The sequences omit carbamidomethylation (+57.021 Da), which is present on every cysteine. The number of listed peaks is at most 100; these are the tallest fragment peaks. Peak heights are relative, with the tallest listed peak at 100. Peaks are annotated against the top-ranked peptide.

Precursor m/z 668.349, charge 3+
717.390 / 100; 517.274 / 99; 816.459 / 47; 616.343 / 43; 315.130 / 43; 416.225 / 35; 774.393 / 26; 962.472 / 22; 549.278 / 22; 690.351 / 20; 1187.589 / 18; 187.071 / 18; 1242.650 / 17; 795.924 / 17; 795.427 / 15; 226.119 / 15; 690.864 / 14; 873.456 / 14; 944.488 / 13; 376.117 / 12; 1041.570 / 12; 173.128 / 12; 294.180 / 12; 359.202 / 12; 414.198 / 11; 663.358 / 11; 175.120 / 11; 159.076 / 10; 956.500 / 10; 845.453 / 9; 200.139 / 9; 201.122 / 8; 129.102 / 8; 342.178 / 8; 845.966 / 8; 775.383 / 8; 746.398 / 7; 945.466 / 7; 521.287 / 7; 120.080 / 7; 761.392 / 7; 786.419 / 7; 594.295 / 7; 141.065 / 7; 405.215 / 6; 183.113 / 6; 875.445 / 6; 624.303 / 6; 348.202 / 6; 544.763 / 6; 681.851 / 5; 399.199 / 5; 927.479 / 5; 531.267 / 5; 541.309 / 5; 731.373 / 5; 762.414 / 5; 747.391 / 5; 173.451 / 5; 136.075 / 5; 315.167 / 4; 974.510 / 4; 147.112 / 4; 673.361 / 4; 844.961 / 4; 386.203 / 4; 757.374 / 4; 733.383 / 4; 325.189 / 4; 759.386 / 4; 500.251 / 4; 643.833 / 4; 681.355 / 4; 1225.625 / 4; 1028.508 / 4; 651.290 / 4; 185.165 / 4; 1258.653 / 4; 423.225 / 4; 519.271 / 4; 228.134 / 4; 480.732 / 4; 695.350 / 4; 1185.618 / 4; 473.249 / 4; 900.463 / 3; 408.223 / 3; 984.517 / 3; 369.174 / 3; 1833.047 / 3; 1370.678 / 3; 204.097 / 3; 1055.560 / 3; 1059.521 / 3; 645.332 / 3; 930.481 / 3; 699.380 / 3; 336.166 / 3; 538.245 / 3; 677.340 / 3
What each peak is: a2 at 159.076, internal VT-CO at 173.128, y1 at 175.120, internal VT-H2O at 183.113, b2 at 187.071, internal QV-CO at 200.139, internal VT at 201.122, internal PQ at 226.119, internal QV at 228.134, b3 at 315.130, internal QVP at 325.189, y3-NH3 at 342.178, internal PLH at 348.202, y3 at 359.202, a4 at 386.203, y4-NH3 at 399.199, b4 at 414.198, y4 at 416.225, y5-NH3 at 500.251, y5 at 517.274, y10(2+) at 521.287, internal PLHGGS at 549.278, b12(2+) at 594.295, y6 at 616.343, b13(2+) at 643.833, y14-H2O(2+) at 681.355, y14-NH3(2+) at 681.851, y14(2+) at 690.351, y7-H2O at 699.380, y7 at 717.390, b7 at 761.392, y16-H2O(2+) at 786.419, y16(2+) at 795.427, y16(2+) isotope at 795.924, y8 at 816.459, y17(2+) at 844.961, b9 at 875.445, y18-NH3(2+) at 900.463, y9-NH3 at 927.479, b10 at 962.472, y10 at 1041.570, b11 at 1059.521, y12 at 1185.618, b12 at 1187.589, y13-NH3 at 1225.625, y13 at 1242.650, b14-NH3 at 1370.678
Shortlist:
  GEQVPLHGGSPQVTVTGPSR - 99%
Formula: C85H139N27O29
Intensity explained: 69%
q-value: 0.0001
Protein: MLX-interacting protein (MLXIP, Q9HAP2)
Protein positions: 660-679
Protein's organism: Homo sapiens

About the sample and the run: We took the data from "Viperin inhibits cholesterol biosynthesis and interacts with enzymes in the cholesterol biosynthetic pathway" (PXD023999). Sample from Homo sapiens. The study asks how the antiviral protein viperin affects cholesterol biosynthesis and which proteins it binds. FLAG-tagged viperin or empty vector was expressed in HEK293T cells, and anti-FLAG immunoprecipitates were analysed by label-free proteomics in triplicate to define the viperin interactome. Conditions of this sample: strain: HEK293T; material: cells; genotype: 3x-FLAG-viperin overexpression; treatment: anti-FLAG pull-down; extract: anti-FLAG immunoprecipitation. Protease for the digest: trypsin. For these measurements the instrument was Orbitrap Fusion and fragmentation was done by HCD.